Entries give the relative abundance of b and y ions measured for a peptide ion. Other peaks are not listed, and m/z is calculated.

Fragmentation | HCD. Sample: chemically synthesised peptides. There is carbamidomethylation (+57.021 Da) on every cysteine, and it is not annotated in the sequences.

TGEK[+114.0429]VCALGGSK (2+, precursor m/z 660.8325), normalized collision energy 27
147.113;6 "y1+"
159.076;10 "b2+"
234.145;7 "y2+"
288.119;9 "b3+"
291.166;10 "y3+"
348.188;44 "y4+"
461.272;17 "y5+"
517.277;37 "y9++"
530.257;34 "b4+"
532.309;22 "y6+"
581.798;28 "y10++"
610.309;28 "y11++"
629.325;38 "b5+"
692.340;100 "y7+"
789.356;8 "b6+"
791.408;92 "y8+"
860.393;9 "b7+"
973.477;17 "b8+"
1030.499;5 "b9+"
1033.546;28 "y9+"
1087.520;3 "b10+"
1162.589;5 "y10+"
1174.552;4 "b11+"
1219.610;3 "y11+"

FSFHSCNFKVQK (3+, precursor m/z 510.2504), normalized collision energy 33
147.113;45 "y1+"
235.108;30 "b2+"
275.171;24 "y2+"
325.205;6 "y5++"
374.240;35 "y3+"
462.242;5 "y7++"
502.335;26 "y4+"
505.758;34 "y8++"
519.235;8 "b4+"
574.287;100 "y9++"
647.822;41 "y10++"
649.403;17 "y5+"
691.338;74 "y11++"
763.446;14 "y6+"
766.298;5 "b6+"
880.341;25 "b7+"
923.477;13 "y7+"
1010.509;48 "y8+"
1027.409;12 "b8+"
1147.568;5 "y9+"
1254.572;3 "b10+"

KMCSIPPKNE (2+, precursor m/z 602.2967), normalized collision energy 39
148.060;32 "y1+"
260.143;5 "b2+"
262.103;19 "y2+"
390.198;12 "y3+"
487.251;24 "y4+"
507.205;7 "b4+"
528.770;3 "b9++"
584.304;100 "y5+"
620.289;41 "b5+"
717.342;6 "b6+"

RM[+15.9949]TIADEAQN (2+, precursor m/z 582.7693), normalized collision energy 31
133.061;73 "y1+"
261.119;41 "y2+"
295.160;3 "b5++"
304.144;3 "b2+"
332.156;9 "y3+"
352.673;11 "b6++"
405.191;4 "b3+"
417.195;49 "b7++"
452.713;21 "b8++"
461.199;2 "y4+"
516.743;2 "b9++"
518.276;30 "b4+"
589.313;37 "b5+"
647.263;1 "y6+"
704.340;46 "b6+"
833.382;100 "b7+"
904.419;73 "b8+"
1032.478;33 "b9+"

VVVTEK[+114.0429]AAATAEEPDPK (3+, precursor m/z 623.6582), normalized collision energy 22
147.113;1 "y1+"
199.144;48 "b2+"
244.166;36 "y2+"
298.213;9 "b3+"
393.187;1 "y7++"
399.260;3 "b4+"
443.711;6 "y8++"
456.245;13 "y4+"
456.761;3 "b8++"
479.230;2 "y9++"
492.280;5 "b9++"
528.303;2 "b5+"
542.803;5 "b10++"
578.322;2 "b11++"
585.288;11 "y5+"
642.843;3 "b12++"
671.336;8 "y12++"
714.330;23 "y6+"
735.857;8 "y13++"
770.441;2 "b6+"
785.368;23 "y7+"
786.381;40 "y14++"
813.404;3 "b15++"
835.915;100 "y15++"
885.449;8 "y16++"
886.415;22 "y8+"
912.515;4 "b8+"
957.452;13 "y9+"
983.552;7 "b9+"
1028.490;7 "y10+"
1099.527;5 "y11+"

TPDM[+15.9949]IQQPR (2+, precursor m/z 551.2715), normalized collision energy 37
175.119;13 "y1+"
199.108;16 "b2+"
272.172;60 "y2+"
314.135;23 "b3+"
394.708;3 "y6++"
400.230;43 "y3+"
461.170;14 "b4+"
500.748;53 "y8++"
528.289;100 "y4+"
574.254;3 "b5+"
641.373;82 "y5+"
702.313;1 "b6+"
788.408;30 "y6+"
903.435;52 "y7+"
1000.488;5 "y8+"